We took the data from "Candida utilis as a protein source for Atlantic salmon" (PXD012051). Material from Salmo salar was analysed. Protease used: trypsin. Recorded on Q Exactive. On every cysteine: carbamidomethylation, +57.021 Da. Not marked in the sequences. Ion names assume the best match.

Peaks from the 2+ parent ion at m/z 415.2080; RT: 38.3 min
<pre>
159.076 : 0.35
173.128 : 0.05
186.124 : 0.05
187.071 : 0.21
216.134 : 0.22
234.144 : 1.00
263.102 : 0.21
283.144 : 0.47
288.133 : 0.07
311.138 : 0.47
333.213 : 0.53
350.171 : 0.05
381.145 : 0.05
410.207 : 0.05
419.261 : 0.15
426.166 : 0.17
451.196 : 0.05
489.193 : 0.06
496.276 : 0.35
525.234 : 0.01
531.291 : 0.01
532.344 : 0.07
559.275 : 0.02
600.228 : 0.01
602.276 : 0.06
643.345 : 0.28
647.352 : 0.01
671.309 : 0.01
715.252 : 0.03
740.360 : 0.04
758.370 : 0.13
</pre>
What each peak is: 159.08: a2 | 187.07: b2 | 216.13: y2-H2O | 234.14: y2 | 263.10: internal DF | 283.14: internal FY-CO | 311.14: internal FY | 333.21: y3 | 350.17: internal YVS | 410.21: internal FYV | 426.17: internal DFY | 496.28: y4 | 525.23: internal DFYV | 643.35: y5 | 740.36: y6-H2O | 758.37: y6
Best candidate: ADFYVSK
Confidence: 99%
Mods: none | Chemical formula: C39H56N8O12 | Mass error: -0.4 ppm | Explained intensity: 86% | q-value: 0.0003 | Precursor neutral mass: 828.401 Da